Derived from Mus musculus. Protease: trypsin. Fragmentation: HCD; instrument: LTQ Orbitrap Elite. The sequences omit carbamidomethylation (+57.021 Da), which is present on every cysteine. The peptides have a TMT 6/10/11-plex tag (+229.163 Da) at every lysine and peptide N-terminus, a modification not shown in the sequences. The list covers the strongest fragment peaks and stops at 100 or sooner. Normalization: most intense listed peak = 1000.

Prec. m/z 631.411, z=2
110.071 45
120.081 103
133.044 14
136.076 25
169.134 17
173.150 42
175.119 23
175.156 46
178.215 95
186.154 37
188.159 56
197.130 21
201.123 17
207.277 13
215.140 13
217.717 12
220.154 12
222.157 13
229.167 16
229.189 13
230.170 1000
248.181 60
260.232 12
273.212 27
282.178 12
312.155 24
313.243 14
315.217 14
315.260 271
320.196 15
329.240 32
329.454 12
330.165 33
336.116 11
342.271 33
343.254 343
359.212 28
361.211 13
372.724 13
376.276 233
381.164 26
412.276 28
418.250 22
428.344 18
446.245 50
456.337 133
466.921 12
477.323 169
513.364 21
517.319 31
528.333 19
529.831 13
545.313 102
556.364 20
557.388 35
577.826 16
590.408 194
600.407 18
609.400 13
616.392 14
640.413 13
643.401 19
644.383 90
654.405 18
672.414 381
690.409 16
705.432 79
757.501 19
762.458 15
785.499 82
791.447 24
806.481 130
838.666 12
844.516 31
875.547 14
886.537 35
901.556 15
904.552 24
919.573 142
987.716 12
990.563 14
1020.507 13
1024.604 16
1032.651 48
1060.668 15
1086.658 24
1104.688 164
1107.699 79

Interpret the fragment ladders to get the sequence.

The precursor appears at m/z 631.411 with charge 2+; its neutral mass is 1260.807 Da.

y ions read from the C-terminal end; the starting point is water plus a proton (19.018):
y1 376.276: +357.258 = K(+229.16)
y2 477.323: +101.047 = T
y3 590.408: +113.085 = L/I
y4 705.432: +115.024 = D
y5 806.481: +101.049 = T
y6 919.573: +113.092 = L/I
Going from the last y ion to the whole peptide (MH+): 342.24 = L/I with the terminal +229.16

b-ion ladder, read starting at the N-terminus, from a single proton (1.007):
b1 343.254: +342.247 = L/I with the terminal +229.16
b2 456.337: +113.083 = L/I
b3 557.388: +101.051 = T
b4 672.414: +115.026 = D
b5 785.499: +113.085 = L/I
b6 886.537: +101.038 = T
From the last b ion to the whole peptide (MH+, less water): 357.27 = K(+229.16)

Matched peptide: ILTDITK. Calculated mass: 1260.806 Da. Telling L from I takes more than these masses.

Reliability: very high, 99%
Peak assignments:
  376.276 y1+
  477.323 y2+
  590.408 y3+
  705.432 y4+
  806.481 y5+
  919.573 y6+
  343.254 b1+
  456.337 b2+
  557.388 b3+
  672.414 b4+
  785.499 b5+
  886.537 b6+
  901.556 y6-H2O+
  654.405 b4-H2O+
  315.260 a1+
  428.344 a2+
  757.501 a5+
  197.130 int LT-H2O
  215.140 int LT
  312.155 int LTD-H2O
  330.165 int LTD
  230.170 whole tag